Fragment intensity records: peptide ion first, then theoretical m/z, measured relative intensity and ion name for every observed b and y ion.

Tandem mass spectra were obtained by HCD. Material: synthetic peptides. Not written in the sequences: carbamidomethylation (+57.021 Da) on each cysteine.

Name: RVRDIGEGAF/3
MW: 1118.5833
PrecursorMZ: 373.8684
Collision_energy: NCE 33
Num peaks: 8
166.0863 999 y1
264.1561 369 b4 2+
349.2088 64 b6 2+
413.7301 484 b7 2+
442.2408 824 b8 2+
477.7594 78 b9 2+
527.3049 39 b4
883.4744 65 b8

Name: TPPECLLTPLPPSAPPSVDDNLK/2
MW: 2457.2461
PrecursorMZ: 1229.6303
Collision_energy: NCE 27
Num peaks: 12
698.3178 104 b6
811.4019 430 b7
912.4495 533 b8
984.4996 811 y9
1055.5367 125 y10
1122.5863 622 b10
1179.1064 203 y22 2+
1239.6216 168 y12
1336.6743 999 y13
1474.7610 123 b14
1546.8112 800 y15
1647.8589 269 y16

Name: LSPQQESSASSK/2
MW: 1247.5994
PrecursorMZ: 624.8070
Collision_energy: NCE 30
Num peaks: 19
147.1128 7 y1
201.1234 31 b2
234.1448 9 y2
321.1768 11 y3
392.2140 7 y4
412.1932 1 y8 2+
426.2347 1 b4
476.2225 19 y9 2+
479.2460 9 y5
524.7489 999 y10 2+
554.2933 2 b5
566.2780 32 y6
568.2650 72 y11 2+
683.3359 1 b6
695.3206 41 y7
823.3792 106 y8
951.4378 28 y9
1048.4906 83 y10
1135.5226 7 y11

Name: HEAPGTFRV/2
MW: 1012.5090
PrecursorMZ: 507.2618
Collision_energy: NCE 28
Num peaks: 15
118.0863 11 y1
267.1088 999 b2
274.1874 7 y2
338.1459 346 b3
338.6925 47 y6 2+
374.2110 6 y7 2+
421.2558 11 y3
448.7223 52 b8 2+
492.2201 6 b5
522.3035 6 y4
579.3250 32 y5
593.2678 18 b6
676.3777 744 y6
747.4148 986 y7
876.4574 471 y8

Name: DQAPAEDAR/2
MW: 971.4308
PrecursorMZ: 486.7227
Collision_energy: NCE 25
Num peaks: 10
175.1190 27 y1
244.0928 662 b2
246.1561 72 y2
315.1299 308 b3
329.6614 157 y6 2+
361.1830 26 y3
365.1799 93 y7 2+
561.2627 62 y5
658.3155 999 y6
729.3526 471 y7

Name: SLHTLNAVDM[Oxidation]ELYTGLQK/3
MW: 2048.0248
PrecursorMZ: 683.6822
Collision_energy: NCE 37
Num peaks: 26
147.1128 239 y1
201.1234 64 b2
275.1714 297 y2
338.1823 401 b3
355.1976 48 y6 2+
369.2007 51 b7 2+
388.2554 127 y3
439.2299 323 b4
445.2769 469 y4
476.2484 100 b9 2+
546.3246 619 y5
552.3140 167 b5
607.2921 23 y10 2+
666.3569 429 b6
709.3879 999 y6
737.3940 884 b7
752.3610 20 b13 2+
822.4720 354 y7
836.4625 224 b8
951.4894 442 b9
951.5146 442 y8
1098.5248 66 b10
1098.5499 66 y9
1213.5769 64 y10
1227.5674 63 b11
1340.6515 24 b12